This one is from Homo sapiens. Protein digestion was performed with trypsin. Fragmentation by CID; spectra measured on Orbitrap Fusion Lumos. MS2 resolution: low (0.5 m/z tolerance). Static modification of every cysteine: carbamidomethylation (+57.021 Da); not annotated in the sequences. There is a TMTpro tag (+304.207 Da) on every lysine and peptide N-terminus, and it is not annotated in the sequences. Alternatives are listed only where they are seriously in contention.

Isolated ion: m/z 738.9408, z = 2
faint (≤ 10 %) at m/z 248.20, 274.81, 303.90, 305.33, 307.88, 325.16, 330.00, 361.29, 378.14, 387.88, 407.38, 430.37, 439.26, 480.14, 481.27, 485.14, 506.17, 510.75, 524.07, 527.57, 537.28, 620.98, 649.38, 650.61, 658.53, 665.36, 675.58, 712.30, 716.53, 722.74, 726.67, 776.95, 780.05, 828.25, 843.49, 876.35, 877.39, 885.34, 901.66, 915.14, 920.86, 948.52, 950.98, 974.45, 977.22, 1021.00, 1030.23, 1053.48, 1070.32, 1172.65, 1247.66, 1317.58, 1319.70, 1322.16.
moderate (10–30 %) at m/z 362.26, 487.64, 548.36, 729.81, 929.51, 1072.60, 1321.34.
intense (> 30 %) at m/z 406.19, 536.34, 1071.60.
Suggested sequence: TPPPMTPK
Probability: 0.99
Runners-up: n/a
Modifications: only the fixed ones | Theoretical neutral mass: 1475.8667 Da | Error: +0.2 ppm | Share of listed intensity explained: 72% | Backbone bonds with an ion: 5 of 7 | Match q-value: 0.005 | Species: Homo sapiens | Observed mass: 1475.867 Da | Residues the ladder does not order: P4-M5, P7-K8
Peak identities:
548.36 y2
649.38 y3
877.39 y5
439.26 y5(2+)
974.45 y6
487.64 y6(2+)
1071.60 y7
536.34 y7(2+)
406.19 b1
929.51 b6
485.14 b2-H2O
378.14 a1
729.81 p-H2O(2+)
407.38 b1 isotope
1072.60 y7 isotope